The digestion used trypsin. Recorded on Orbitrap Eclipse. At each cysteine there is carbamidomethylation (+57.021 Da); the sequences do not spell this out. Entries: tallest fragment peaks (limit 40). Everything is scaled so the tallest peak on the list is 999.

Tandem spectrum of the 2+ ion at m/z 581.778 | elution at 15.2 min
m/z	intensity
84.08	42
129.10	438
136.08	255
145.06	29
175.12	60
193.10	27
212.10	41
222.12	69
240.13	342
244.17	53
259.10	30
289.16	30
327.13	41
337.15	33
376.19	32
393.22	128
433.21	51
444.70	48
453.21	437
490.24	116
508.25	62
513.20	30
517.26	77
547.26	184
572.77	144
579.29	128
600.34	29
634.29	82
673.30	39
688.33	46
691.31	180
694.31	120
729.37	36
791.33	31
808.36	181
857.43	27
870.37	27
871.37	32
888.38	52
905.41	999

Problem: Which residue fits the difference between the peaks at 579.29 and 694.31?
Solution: The gap comes to 115.02. The residue that fits is aspartate (D), residue mass 115.03.

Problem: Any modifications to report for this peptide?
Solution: Nope.

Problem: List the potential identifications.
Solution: EKPNDADAFR
Assignment confidence: 99%

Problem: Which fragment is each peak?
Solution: 905.41 [y8], 453.21 [y8^2], 240.13 [b2-18], 808.36 [y7], 572.77 [parent-18^2], 579.29 [y5], 393.22 [y3], 694.31 [y6], 490.24 [y4-18], 517.26 [y9^2], 508.25 [y4], 175.12 [y1], 888.38 [y8-17], 444.70 [y8-17^2], 84.08 [imm K-17], 212.10 [internal PN], 327.13 [internal PND], 376.19 [y3-17], 791.33 [y7-17], 513.20 [internal PNDAD]
Probably co-isolated: NKDTTGAAQQEVEQPK/3 at m/z 581.96, with 244.17 [y2], 600.34 [y5], 688.33 [b7], 729.37 [y6], 857.43 [y7]